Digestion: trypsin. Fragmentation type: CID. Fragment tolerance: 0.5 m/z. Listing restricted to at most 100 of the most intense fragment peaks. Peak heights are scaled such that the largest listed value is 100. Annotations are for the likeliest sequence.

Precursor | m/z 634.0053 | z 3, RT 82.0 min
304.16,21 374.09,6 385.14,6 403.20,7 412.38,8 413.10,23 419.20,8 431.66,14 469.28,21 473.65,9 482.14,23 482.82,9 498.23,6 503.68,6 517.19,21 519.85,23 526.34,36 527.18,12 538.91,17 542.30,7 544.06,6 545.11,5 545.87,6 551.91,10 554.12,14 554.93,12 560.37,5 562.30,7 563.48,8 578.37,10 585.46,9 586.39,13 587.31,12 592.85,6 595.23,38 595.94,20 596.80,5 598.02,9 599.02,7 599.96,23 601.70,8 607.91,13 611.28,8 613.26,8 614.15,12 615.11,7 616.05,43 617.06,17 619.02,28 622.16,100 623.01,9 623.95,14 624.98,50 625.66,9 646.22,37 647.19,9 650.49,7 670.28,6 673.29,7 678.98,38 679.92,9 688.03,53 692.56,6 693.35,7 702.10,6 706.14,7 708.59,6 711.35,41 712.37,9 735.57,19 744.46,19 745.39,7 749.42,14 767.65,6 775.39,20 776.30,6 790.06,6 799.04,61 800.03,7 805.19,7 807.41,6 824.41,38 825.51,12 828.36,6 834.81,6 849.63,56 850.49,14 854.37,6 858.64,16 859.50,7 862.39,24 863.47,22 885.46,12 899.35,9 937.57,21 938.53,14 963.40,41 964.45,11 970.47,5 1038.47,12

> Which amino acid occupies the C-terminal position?
That is arginine (R).

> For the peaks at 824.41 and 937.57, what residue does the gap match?
The spacing of 113.16 matches leucine or isoleucine (L/I), whose residue mass is 113.08.

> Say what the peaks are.
y2 at 304.16, y3 at 403.20, y4 at 517.19, y5 at 646.22, y6 at 775.39, y7 at 862.39, y7++ at 431.66, y8 at 963.40, y8++ at 482.14, y9++ at 538.91, y10++ at 595.23, y12++ at 688.03, y13++ at 744.46, y15++ at 858.64, b5 at 526.34, b7 at 711.35, b8 at 824.41, b9 at 937.57, b9++ at 469.28, b10++ at 519.85, b14++ at 749.42, b15++ at 799.04, b7-H2O at 693.35, b8-NH3 at 807.41, b5 iso1 at 527.18, y5 iso1 at 647.19, b7 iso1 at 712.37, y6 iso1 at 776.30, b8 iso1 at 825.51, b9 iso1 at 938.53, y8 iso1 at 964.45

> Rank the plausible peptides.
IADILGQLLTSEENVER (99%)

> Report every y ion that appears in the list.
y2, y3, y4, y5, y6, y7, y8, y9, y10, y12, y13 and y15.